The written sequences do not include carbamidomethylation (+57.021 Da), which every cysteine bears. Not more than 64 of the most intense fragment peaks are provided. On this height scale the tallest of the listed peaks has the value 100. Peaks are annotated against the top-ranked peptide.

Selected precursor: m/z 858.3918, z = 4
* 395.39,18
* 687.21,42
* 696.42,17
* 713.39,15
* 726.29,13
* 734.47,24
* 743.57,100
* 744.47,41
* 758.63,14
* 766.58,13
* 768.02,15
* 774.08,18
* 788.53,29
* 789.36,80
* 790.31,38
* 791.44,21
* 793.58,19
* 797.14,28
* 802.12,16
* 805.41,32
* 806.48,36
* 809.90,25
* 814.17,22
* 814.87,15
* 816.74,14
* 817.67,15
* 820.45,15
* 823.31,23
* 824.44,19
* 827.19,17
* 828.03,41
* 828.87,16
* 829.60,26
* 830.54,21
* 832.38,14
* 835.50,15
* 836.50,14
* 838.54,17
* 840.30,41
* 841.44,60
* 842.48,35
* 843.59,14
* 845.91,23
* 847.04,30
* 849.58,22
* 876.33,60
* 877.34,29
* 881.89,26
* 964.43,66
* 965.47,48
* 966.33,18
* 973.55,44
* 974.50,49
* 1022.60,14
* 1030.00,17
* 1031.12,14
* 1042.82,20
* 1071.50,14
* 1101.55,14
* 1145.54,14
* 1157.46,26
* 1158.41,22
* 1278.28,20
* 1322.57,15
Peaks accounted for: 789.36 y7, 395.39 y7²⁺, 876.33 y8 +S, 768.02 y14²⁺, 973.55 y18²⁺, 1030.00 y19²⁺ +L, 687.21 b13²⁺, 743.57 b14²⁺ +L, 1157.46 b22²⁺, 1278.28 b24²⁺ +NQ, 1101.55 y10-NH3, 790.31 y7 13C, 877.34 y8 13C
Best hit: GKQADVADQQTTELPAENGETENQSPASEEEK (prob. 0.90)
Formula: C138H220N40O62
Theoretical neutral mass: 3429.5292 Da
Intensity explained: 29%
Protein: Non-histone chromosomal protein HMG-14 (Hmgn1, P18608)
Location: 60-91
Organism: Mus musculus
Neutral mass: 3429.538 Da

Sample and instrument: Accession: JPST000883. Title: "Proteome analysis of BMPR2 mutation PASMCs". Organism of origin: Mus musculus. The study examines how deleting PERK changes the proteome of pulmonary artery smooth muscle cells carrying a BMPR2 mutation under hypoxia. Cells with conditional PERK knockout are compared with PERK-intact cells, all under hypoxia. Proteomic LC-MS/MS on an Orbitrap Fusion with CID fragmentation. Recorded for this sample: material: pulmonary artery smooth muscle cells; genotype: BMPR2 mutant, PERK conditional knockout; treatment: hypoxia. enzyme=trypsin. Instrument | Orbitrap Fusion ETD. Fragment m/z values are accurate only to about 0.5.